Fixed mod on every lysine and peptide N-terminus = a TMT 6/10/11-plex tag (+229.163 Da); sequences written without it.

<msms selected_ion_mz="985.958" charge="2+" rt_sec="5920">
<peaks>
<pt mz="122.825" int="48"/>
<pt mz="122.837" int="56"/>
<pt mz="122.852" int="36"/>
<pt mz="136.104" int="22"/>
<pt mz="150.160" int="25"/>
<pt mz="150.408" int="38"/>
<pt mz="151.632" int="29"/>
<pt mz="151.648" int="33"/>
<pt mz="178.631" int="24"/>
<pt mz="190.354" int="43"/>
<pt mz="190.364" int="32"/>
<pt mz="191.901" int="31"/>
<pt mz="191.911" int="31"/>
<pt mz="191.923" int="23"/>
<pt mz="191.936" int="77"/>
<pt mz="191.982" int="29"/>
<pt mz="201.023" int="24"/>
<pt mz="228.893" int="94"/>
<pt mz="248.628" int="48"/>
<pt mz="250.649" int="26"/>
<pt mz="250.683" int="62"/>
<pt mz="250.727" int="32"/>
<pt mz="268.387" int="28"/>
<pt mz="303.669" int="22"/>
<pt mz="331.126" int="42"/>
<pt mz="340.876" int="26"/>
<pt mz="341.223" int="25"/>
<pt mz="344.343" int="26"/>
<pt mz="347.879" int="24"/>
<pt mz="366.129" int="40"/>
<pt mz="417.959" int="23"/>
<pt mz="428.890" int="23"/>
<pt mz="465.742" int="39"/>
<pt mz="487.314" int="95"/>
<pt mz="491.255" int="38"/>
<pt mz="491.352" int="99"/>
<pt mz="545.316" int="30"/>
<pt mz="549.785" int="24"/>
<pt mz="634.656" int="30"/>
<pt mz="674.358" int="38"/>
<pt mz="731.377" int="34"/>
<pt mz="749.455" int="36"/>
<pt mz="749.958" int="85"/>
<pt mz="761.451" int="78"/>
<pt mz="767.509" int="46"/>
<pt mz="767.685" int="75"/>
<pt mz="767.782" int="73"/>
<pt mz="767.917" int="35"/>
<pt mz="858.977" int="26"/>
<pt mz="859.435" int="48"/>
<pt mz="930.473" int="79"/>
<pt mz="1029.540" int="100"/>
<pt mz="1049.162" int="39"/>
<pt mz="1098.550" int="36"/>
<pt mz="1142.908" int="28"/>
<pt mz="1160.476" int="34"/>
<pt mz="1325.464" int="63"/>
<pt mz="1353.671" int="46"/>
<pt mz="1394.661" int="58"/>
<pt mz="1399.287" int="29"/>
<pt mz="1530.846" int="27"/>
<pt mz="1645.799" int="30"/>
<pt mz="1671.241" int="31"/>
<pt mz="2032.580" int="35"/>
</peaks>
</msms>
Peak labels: {"545.32": "b3+", "674.36": "b4+", "731.38": "b5+", "859.44": "b6+", "930.47": "b7+", "1029.54": "b8+", "1394.66": "b11+", "331.13": "y3-H2O+"}
Assignment: SLDEGQAVSYDVEQSD
Conf.: probable, 85%
Other contenders: something else (outside chance, 15%)
PTMs: only the fixed ones
Elemental formula: C79[13C]4H128N19[15N]O35
Calculated monoisotopic mass: 1969.8955 Da
Intensity explained: 16%
Cleavages seen: 7 of 15
Source protein: Cold-shock protein (BWR10_02770, A0A0D6UDG8)
Protein positions: 40-55
Measured neutral mass: 1969.901 Da
Termini: one end was not made by the enzyme

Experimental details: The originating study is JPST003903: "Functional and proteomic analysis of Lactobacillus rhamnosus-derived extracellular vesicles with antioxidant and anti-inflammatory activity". The sample was obtained from Lacticaseibacillus rhamnosus. Recorded for this sample: strain: BS-Pro-8 (KCTC 15876BP); material: bacterial vesicles (extracellular vesicles and cell-derived vesicles, pooled); method: TMT 6-plex, nano-LC C18, Orbitrap Exploris 480; tmt channels: extracellular vesicles and cell-derived vesicles. Enzyme: trypsin. Fragmentation | HCD.